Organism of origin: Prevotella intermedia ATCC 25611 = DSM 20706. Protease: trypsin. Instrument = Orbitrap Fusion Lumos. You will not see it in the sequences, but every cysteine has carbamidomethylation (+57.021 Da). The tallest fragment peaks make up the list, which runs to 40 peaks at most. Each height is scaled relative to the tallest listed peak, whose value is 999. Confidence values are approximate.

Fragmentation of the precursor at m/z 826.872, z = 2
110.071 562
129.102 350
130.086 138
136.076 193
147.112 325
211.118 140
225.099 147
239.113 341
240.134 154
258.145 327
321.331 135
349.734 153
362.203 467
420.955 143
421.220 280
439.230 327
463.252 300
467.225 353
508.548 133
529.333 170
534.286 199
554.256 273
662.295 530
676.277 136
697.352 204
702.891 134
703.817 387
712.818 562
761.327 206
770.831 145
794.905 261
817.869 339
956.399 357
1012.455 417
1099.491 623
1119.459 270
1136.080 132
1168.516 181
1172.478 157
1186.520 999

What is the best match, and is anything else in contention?
LDTHSSGEEYATSQK (confident)

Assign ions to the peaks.
110.071 H immonium
129.102 y1-H2O
130.086 y1-NH3
136.076 Y immonium
147.112 y1
211.118 int(TH-CO)
225.099 int(HS)
239.113 int(TH)
258.145 y2-NH3
362.203 y3
439.230 a4
463.252 y4
467.225 b4
534.286 y5
554.256 b5
662.295 y12(2+)
697.352 y6
703.817 y13-H2O(2+)
712.818 y13(2+)
761.327 y14-H2O(2+)
817.869 precursor-H2O(2+)
956.399 b9
1012.455 y9
1099.491 y10
1119.459 b10
1168.516 y11-H2O
1172.478 b11-H2O
1186.520 y11

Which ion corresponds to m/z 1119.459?
That peak, m/z 1119.459, is b10: the first 10 residues (LDTHSSGEEY), charge 1+.

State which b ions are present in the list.
b4, b5, b9 and b10.